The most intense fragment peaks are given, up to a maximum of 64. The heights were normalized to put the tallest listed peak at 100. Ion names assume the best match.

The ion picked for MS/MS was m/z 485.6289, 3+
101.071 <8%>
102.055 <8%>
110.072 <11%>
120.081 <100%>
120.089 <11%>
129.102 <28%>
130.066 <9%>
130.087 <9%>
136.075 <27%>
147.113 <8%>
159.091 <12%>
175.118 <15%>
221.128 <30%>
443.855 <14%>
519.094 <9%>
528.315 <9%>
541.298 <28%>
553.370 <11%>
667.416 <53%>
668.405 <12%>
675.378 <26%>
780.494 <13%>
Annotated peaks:
  147.113 y1
  553.370 y5
  667.416 y7
  780.494 y8
  528.315 b5
  675.378 b6
  129.102 y1-H2O
  130.087 y1-NH3
  120.081 b2-H2O(2+)
  101.071 imm. Q
Putative peptide: KQGTIFLGGPPLVK 0.90
Chemical formula: C69H115N17O17
Precursor mass error: -0.6 ppm
Backbone bonds with an ion: 5 of 13
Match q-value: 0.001
Order not fixed by the main ion series: K1-I5, P10-V13

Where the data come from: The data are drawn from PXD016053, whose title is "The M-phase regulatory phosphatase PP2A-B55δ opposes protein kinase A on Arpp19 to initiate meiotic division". Material from Xenopus laevis was analysed. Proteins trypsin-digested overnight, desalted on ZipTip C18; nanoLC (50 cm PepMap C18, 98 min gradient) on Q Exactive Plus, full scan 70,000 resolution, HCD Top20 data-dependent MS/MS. Protease: trypsin. Note that the instrument was Q Exactive Plus.